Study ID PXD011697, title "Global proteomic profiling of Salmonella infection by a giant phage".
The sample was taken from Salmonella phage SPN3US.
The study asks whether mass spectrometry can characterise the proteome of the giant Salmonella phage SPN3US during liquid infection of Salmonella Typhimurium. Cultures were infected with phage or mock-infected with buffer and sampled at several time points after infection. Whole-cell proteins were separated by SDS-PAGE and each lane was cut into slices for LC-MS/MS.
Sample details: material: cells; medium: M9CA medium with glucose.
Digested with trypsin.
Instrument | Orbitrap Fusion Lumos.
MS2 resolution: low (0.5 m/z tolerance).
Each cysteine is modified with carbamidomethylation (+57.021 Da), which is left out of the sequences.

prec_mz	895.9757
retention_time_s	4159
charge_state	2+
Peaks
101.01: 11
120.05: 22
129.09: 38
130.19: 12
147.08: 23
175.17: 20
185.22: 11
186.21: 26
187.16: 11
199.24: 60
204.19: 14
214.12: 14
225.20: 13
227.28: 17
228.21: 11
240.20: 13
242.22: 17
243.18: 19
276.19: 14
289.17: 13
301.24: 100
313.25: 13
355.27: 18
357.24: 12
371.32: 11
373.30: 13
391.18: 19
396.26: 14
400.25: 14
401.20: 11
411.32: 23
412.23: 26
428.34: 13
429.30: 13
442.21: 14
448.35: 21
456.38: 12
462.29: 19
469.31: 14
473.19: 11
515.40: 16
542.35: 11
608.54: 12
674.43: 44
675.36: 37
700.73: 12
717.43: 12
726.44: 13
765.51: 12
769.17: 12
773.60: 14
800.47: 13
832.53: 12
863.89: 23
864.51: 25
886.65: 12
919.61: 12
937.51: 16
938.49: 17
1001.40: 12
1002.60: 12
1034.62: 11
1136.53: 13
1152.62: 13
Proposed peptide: GKGNVEYW(+31.99)VALIQPGK
P(correct): 85%
Also possible: anything else (15%)
Explained intensity: 32%
Bond coverage: 11 of 15
Observed mass: 1789.937 Da
Order taken from the database: G1-K2, E6-V9
Peak identities: 129.09 [y1-H2O], 147.08 [y1], 186.21 [b2], 204.19 [y2], 225.20 [b3-H2O], 243.18 [b3], 301.24 [y3], 357.24 [b4], 411.32 [y4-H2O], 412.23 [y4-NH3], 428.34 [a5], 429.30 [y4], 456.38 [b5], 542.35 [y5], 726.44 [y7], 1136.53 [b10]